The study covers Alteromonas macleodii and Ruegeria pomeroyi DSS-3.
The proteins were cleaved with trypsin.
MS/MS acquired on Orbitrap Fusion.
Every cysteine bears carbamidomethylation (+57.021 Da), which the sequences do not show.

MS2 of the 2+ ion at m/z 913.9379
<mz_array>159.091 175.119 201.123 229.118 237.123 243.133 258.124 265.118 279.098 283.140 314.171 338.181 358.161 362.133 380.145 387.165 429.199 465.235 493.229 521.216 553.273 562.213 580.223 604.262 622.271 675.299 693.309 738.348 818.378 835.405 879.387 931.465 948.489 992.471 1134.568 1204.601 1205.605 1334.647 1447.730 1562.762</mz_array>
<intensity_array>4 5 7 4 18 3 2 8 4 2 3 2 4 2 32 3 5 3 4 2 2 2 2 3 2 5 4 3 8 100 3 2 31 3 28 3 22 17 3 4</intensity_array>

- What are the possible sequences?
  TYDIEAWLPGQNTYR (prob. 99%)

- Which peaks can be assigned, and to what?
  159.09	W immonium
175.12	y(1)
201.12	int DI-CO
229.12	int DI
237.12	a(2)
243.13	int IE
258.12	int AW
265.12	b(2)
279.10	int YD
283.14	int PGQ
314.17	int IEA
338.18	y(2)
358.16	int DIE
362.13	b(3)-H2O
380.15	b(3)
387.17	int EAW
429.20	int DIEA
465.24	a(4)
493.23	b(4)
553.27	y(4)
604.26	b(5)-H2O
622.27	b(5)
675.30	b(6)-H2O
693.31	b(6)
738.35	y(6)
818.38	y(7)-NH3
835.41	y(7)
879.39	b(7)
931.47	y(8)-NH3
948.49	y(8)
992.47	b(8)
1134.57	y(9)
1205.61	y(10)
1334.65	y(11)
1447.73	y(12)
1562.76	y(13)